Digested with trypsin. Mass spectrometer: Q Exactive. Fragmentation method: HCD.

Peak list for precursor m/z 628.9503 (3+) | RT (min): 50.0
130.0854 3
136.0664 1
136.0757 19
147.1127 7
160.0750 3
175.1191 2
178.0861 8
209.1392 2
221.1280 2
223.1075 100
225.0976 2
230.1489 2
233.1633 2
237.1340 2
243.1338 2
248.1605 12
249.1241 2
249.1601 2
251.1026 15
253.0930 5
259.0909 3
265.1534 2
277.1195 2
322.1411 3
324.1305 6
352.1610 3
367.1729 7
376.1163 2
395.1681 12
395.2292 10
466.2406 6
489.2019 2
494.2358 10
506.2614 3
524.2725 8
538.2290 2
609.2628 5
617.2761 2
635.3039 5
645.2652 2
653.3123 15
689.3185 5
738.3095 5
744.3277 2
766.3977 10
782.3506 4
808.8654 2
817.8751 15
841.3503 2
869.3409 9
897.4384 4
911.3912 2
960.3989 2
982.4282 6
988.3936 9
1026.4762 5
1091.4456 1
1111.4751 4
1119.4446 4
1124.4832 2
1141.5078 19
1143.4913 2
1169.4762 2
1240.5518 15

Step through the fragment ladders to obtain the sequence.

Precursor at m/z 628.9503 and 3+, hence neutral mass 1883.829 Da.

Start at 19.018 (water plus a proton) and follow the y series from the C-terminus:
y1 147.1127: +128.0949 = K
y2 248.1605: +101.0478 = T
y3 395.2292: +147.0687 = F
y4 524.2725: +129.0433 = E
y5 653.3123: +129.0398 = E
y6 766.3977: +113.0854 = L/I
y7 897.4384: +131.0407 = M
y8 1026.4762: +129.0378 = E
y9 1141.5078: +115.0316 = D
From the final y ion to the full peptide (MH+): 743.33 = a gap (residues unknown)

b ladder (N-terminus first), start = proton (1.007):
b2 251.1026: +250.0953 = perhaps S + Y (order unknown)
b3 322.1411: +71.0385 = A
b ion 645.2652: +323.1241 = perhaps H + W (order unknown)
b ion 744.3277: +99.0625 = V
b ion 988.3936: +244.0659 = perhaps D + E (order unknown)
b ion 1119.4446: +131.0510 = M

Partial sequence: <250.0953>A<323.1241>VDEMLEEFTK. Any L could be I.

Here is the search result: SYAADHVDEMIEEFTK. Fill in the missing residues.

250.0953 Da is SY, whose residues add up to 250.095.
323.1241 Da is ADH, whose residues add up to 323.123.
The peptide's calculated mass is 1883.825 Da.

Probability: 0.99
Peak labels: 130.0854 [y1-NH3]; 136.0757 [imm Y]; 147.1127 [y1]; 209.1392 [HV-CO internal]; 221.1280 [FT-CO internal]; 223.1075 [a2]; 225.0976 [DH-CO internal]; 230.1489 [y2-H2O]; 237.1340 [HV internal]; 243.1338 [IE internal]; 248.1605 [y2]; 249.1241 [FT internal]; 251.1026 [b2]; 253.0930 [DH internal]; 259.0909 [EE internal]; 277.1195 [EF internal]; 322.1411 [b3]; 324.1305 [ADH internal]; 352.1610 [DHV internal]; 376.1163 [DEM internal]; 395.1681 [AADH internal]; 395.2292 [y3]; 489.2019 [DEMI internal]; 506.2614 [y4-H2O]; 524.2725 [y4]; 635.3039 [y5-H2O]; 645.2652 [b6]; 653.3123 [y5]; 689.3185 [y11^2]; 738.3095 [y12-NH3^2]; 744.3277 [b7]; 766.3977 [y6]; 782.3506 [y13^2]; 808.8654 [y14-H2O^2]; 817.8751 [y14^2]; 841.3503 [b8-H2O]; 897.4384 [y7]; 960.3989 [a9]; 988.3936 [b9]; 1026.4762 [y8]; 1091.4456 [a10]; 1119.4446 [b10]; 1124.4832 [y9-NH3]; 1141.5078 [y9]